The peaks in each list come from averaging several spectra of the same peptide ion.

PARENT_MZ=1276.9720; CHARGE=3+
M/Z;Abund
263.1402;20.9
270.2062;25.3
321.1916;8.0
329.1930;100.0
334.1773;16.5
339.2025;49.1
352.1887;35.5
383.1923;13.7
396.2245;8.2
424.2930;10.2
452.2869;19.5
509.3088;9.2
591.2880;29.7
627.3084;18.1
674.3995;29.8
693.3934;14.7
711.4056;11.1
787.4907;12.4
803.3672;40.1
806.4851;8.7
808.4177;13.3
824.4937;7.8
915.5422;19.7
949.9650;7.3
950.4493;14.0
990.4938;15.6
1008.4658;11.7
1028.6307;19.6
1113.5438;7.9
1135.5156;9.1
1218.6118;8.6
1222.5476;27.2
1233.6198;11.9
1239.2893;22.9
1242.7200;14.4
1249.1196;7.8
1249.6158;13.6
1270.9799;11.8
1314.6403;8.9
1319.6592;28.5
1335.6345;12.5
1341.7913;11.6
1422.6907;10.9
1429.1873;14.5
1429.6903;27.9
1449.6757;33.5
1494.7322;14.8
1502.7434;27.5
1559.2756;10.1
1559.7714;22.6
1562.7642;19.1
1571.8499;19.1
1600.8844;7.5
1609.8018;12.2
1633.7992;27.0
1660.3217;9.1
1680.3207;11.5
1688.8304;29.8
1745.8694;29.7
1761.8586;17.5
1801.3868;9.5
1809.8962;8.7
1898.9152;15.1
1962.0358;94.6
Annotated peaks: y3 +GPR = 329.1930; y5 +FD = 591.2880; y7 +PD = 803.3672; y8 +F = 950.4493; y10 +QG = 1135.5156; y11 +S = 1222.5476; y12 +L = 1335.6345; y13 +N = 1449.6757; y14 +I = 1562.7642; y15 +A = 1633.7992; y16 +Q = 1761.8586; y17 +H = 1898.9152; y17++ = 949.9650; y20++ +AQQ = 1113.5438; y23++ +SAL = 1249.1196; y24++ +M = 1314.6403; y26++ +TQ[Deamidated] = 1429.6903; y28++ +IF = 1559.7714; y32++ = 1745.8694; y33++ +Q = 1809.8962; y34+++ +P = 1239.2893; b3 +LPQ = 339.2025; b4 +L = 452.2869; b5 +G = 509.3088; b7 +TT = 711.4056; b8 +I = 824.4937; y31-H2O++ = 1680.3207; y33-NH3++ = 1801.3868; b3-H2O = 321.1916; b7-H2O = 693.3934; b8-H2O = 806.4851; a4 = 424.2930; precursor-H2O+++ = 1270.9799; int PQLG = 396.2245; y23++ isotope = 1249.6158
Leading candidate: LPQLGTTIFTQ[Deamidated]MSALAQQHQAINLSQGFPDFDGPR
Probability correct: 0.98
Elemental formula: C170H262N46O53S; Monoisotopic mass: 3827.8941 Da; Source protein: Methionine aminotransferase (ybdL, P77806); Residues: 12-46; Organism: Escherichia coli; Residues whose order the peaks leave open: T10-Q11, S13-L15, A16-Q18, Q26-G27, P29-D30, F31-D32, G33-R35

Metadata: Sampled organism(s): Escherichia coli. Fragmentation type: HCD.